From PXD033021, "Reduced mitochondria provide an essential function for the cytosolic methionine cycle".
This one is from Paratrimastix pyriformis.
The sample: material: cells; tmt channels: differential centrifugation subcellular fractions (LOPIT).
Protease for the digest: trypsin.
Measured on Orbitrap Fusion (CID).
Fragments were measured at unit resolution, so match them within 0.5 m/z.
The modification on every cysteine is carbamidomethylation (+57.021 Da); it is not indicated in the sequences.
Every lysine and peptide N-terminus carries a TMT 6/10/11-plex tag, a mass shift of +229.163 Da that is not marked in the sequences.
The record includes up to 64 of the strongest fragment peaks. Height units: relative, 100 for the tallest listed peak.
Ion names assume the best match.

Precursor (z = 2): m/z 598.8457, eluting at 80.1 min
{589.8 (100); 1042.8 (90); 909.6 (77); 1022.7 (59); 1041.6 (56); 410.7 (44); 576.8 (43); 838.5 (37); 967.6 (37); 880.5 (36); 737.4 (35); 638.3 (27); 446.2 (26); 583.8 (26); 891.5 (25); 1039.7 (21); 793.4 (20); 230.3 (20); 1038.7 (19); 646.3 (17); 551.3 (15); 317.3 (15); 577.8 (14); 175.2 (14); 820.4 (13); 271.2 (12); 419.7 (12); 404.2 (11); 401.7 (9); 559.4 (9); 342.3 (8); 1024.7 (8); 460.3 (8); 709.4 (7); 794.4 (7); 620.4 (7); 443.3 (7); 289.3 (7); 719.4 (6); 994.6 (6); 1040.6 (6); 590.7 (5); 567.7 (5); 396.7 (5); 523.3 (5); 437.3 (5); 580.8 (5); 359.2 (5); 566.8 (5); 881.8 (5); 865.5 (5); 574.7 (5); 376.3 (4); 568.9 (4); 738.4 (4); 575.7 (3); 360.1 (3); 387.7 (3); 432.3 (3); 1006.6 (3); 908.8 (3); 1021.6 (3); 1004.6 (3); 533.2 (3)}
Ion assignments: 175.2 -> y1 +R; 359.2 -> y3 +AI; 460.3 -> y4 +T; 559.4 -> y5 +V; 646.3 -> y6 +S; 793.4 -> y7 +F; 880.5 -> y8 +S; 317.3 -> b1 +S; 404.2 -> b2 +S; 551.3 -> b3 +F; 638.3 -> b4 +S; 737.4 -> b5 +V; 838.5 -> b6 +T; 909.6 -> b7 +A; 1022.7 -> b8 +I; 342.3 -> y3-NH3; 443.3 -> y4-NH3; 533.2 -> b3-H2O; 620.4 -> b4-H2O; 719.4 -> b5-H2O; 820.4 -> b6-H2O; 891.5 -> b7-H2O; 1004.6 -> b8-H2O; 289.3 -> a1; 376.3 -> a2; 523.3 -> a3; 271.2 -> y2-NH3 or y5-H2O(2+); 589.8 -> precursor-H2O(2+); 738.4 -> b5 isotope; 794.4 -> y7 isotope
Putative peptide: SSFSVTAIR [secure, 99%]
Matched intensity: 54%; Cleavages seen: 8 of 8; From protein: 60S ribosomal protein L6-B (PAPYR_9642, A0ABQ8UDH0); Residues the ladder does not order: none